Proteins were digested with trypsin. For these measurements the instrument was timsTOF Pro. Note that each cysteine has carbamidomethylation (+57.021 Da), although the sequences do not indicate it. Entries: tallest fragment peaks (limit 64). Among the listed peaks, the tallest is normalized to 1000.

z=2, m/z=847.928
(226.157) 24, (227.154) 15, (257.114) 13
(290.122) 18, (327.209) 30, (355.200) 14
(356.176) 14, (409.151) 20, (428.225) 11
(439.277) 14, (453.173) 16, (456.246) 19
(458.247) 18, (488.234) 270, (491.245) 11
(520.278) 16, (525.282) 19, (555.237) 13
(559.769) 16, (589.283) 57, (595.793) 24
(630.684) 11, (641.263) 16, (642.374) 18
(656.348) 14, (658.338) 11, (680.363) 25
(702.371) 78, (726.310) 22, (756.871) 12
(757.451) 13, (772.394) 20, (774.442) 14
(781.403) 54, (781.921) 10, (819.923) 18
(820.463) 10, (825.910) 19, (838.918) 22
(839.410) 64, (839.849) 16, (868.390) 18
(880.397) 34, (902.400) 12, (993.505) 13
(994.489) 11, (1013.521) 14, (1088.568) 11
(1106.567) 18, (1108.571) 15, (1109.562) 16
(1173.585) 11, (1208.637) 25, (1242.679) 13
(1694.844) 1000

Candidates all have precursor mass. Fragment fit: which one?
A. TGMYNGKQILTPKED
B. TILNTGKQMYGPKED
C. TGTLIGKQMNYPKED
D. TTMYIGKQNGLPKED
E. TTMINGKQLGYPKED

A

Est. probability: 99%
Marked peaks:
ion	m/z
y4	488.23
y5 +T	589.28
y6 +L	702.37
y11	1242.68
b3 +TGM	290.12
b4 +Y	453.17
b8	880.40
b10 +IL	1106.57
b14^2	781.40
b10-H2O	1088.57
b11-NH3^2	595.79
b14-H2O^2	772.39
parent-H2O^2	838.92
parent-NH3^2	839.41
parent	1694.84
int. PKE	355.20
int. MYN	409.15
int. NGKQ	428.23
int. TPKE	456.25